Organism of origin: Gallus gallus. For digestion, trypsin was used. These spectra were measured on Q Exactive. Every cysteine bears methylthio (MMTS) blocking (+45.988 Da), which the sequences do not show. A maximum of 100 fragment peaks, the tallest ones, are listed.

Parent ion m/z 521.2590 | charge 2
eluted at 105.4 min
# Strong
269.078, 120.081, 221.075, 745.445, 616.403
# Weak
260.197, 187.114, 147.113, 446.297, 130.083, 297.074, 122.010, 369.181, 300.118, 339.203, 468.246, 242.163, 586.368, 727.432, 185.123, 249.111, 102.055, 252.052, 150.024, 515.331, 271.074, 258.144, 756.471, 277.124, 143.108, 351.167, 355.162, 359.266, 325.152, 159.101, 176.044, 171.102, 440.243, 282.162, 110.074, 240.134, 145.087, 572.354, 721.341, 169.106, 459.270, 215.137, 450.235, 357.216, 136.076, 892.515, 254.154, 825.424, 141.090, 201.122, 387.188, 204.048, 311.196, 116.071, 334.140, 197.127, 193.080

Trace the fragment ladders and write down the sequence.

Precursor m/z 521.2590, charge 2+, neutral mass 1040.503 Da.

From the C-terminus, the y series, with water plus one proton (19.018) as its origin:
y1 147.113: +128.095 = K
y2 260.197: +113.084 = L/I
y3 359.266: +99.069 = V
y4 446.297: +87.031 = S
y6 616.403: +170.106 = a gap that could be A + V, or G + L/I
y7 745.445: +129.042 = E
y8 892.515: +147.070 = F
From the final y ion to the full peptide (MH+): 149.00 = C(+45.99)

Together the steps give CFE(170.106 Da)SVLK, with each open stretch written as its mass. L stands for leucine or isoleucine, which have the same mass.

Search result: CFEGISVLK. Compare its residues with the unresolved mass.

170.106: GI, 170.106 by calculation
Calculated mass 1040.503 Da; observed 1040.503 Da.

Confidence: very strong
Fragment ions: y1 = 147.113, y2 = 260.197, y3 = 359.266, y4 = 446.297, y6 = 616.403, y7 = 745.445, y8 = 892.515, b2 = 297.074, y4-17(2+) = 215.137, y7-18 = 727.432, a1 = 122.010, a2 = 269.078, IS internal = 201.122, GIS-18 internal = 240.134, GIS internal = 258.144, FEG internal = 334.140, GISV internal = 357.216, EGIS internal = 387.188, immonium E = 102.055, immonium F = 120.081